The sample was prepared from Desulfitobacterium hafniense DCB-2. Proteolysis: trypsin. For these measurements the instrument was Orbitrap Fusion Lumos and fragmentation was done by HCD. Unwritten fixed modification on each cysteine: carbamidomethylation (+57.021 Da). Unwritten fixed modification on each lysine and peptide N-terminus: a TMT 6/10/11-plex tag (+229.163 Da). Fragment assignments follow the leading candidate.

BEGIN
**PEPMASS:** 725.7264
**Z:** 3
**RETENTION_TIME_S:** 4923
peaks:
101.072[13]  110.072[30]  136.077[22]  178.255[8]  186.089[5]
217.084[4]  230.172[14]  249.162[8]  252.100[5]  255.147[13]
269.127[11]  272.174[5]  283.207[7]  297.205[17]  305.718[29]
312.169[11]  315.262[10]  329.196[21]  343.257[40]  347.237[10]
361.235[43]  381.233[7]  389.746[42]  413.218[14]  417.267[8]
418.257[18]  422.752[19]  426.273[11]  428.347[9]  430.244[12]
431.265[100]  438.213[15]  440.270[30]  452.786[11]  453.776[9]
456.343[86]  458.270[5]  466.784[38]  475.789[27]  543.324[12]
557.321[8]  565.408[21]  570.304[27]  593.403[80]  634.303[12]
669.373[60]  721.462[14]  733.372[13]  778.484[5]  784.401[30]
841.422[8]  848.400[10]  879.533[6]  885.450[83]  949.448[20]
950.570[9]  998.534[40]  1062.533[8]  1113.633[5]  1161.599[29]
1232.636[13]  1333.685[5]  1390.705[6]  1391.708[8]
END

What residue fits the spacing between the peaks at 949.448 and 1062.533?
That is a gap of 113.085, so it matches leucine or isoleucine (L/I) (residue mass 113.084).

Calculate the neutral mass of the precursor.
Subtract 1.00728 from the m/z and multiply the result by 3: 2174.157 Da.

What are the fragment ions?
101.072 -> Imm-Q; 110.072 -> Imm-H; 136.077 -> Imm-Y; 186.089 -> internal QG; 217.084 -> internal TD; 230.172 -> intact tag; 255.147 -> y2-NH3; 272.174 -> y2; 297.205 -> b3^2; 312.169 -> y3-NH3; 315.262 -> a1; 329.196 -> y3; 343.257 -> b1; 361.235 -> b4^2; 381.233 -> b5-NH3^2; 389.746 -> b5^2; 413.218 -> y4-NH3; 428.347 -> a2; 430.244 -> y4; 431.265 -> b6-H2O^2; 440.270 -> b6^2; 456.343 -> b2; 466.784 -> b7-H2O^2; 475.789 -> b7^2; 557.321 -> b8^2; 565.408 -> a3; 570.304 -> y6-CH4SO; 593.403 -> b3; 634.303 -> y6; 669.373 -> y7-CH4SO; 721.462 -> b4; 733.372 -> y7; 778.484 -> b5; 784.401 -> y8-CH4SO; 848.400 -> y8; 879.533 -> b6; 885.450 -> y9-CH4SO; 949.448 -> y9; 950.570 -> b7; 998.534 -> y10-CH4SO; 1062.533 -> y10; 1113.633 -> b8; 1161.599 -> y11-CH4SO; 1232.636 -> y12-CH4SO; 1333.685 -> y13-CH4SO; 1390.705 -> y14-CH4SO; 1391.708 -> y14-CH4SO+i

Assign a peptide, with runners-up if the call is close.
  LLHQGTAYITDVGM(+15.99)TGPR | firm, 99%

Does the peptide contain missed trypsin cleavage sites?
There are none.

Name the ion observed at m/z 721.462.
For m/z 721.462, the assignment is b4: the first 4 residues (LLHQ), charge 1+.

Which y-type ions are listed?
y2, y3, y4, y6, y7, y8, y9 and y10.